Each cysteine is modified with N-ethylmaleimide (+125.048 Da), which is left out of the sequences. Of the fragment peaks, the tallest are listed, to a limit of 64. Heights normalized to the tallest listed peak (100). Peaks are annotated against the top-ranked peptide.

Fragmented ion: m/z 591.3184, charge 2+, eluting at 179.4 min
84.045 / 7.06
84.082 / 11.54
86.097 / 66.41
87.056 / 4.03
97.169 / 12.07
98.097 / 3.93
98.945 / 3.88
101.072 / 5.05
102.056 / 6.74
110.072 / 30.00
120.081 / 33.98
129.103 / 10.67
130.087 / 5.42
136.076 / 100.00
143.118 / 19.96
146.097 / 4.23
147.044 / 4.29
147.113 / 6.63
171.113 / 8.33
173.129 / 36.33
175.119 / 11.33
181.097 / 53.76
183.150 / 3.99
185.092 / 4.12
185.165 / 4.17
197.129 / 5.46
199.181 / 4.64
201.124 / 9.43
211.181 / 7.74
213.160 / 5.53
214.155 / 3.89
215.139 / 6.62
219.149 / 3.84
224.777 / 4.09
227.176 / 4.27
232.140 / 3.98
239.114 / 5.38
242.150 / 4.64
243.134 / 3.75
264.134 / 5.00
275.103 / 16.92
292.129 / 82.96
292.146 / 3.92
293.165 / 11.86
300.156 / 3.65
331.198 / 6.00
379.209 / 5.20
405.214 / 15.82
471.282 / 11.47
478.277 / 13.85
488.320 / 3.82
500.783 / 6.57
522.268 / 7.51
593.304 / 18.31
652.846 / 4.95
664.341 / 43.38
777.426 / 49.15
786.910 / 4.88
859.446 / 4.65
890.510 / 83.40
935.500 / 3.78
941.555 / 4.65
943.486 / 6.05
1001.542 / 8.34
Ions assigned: [(175.119, "y1 +R"), (232.140, "y2 +G"), (379.209, "y3 +F"), (478.277, "y4 +V"), (593.304, "y5 +D"), (664.341, "y6 +A"), (777.426, "y7 +L"), (890.510, "y8 +L"), (292.129, "b2 +YQ"), (405.214, "b3 +L"), (1001.542, "y9-NH3"), (500.783, "y9-H2O(2+)"), (275.103, "b2-NH3"), (264.134, "a2"), (199.181, "LL-CO internal"), (214.155, "QL-CO internal"), (227.176, "LL internal"), (242.150, "QL internal"), (300.156, "LAD internal"), (84.045, "immonium Q-NH3"), (86.097, "immonium L/I"), (101.072, "immonium Q"), (120.081, "immonium F"), (136.076, "immonium Y")]
Candidate: YQLLADVFGR, confident
Mods: none
Chemical formula: C55H84N14O15
Precursor mass error: -1.5 ppm
Intensity explained: 62%
Organism: Drosophila melanogaster
Neutral mass: 1180.622 Da
Residues the ladder does not order: Y1-Q2

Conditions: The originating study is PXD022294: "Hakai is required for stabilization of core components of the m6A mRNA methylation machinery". Material from Drosophila melanogaster was analysed. Sample details: strain: S2R+; material: cells; genotype: control knockdown (lacZ dsRNA). Digestion: trypsin. Spectra from Q Exactive Plus, fragmentation method HCD.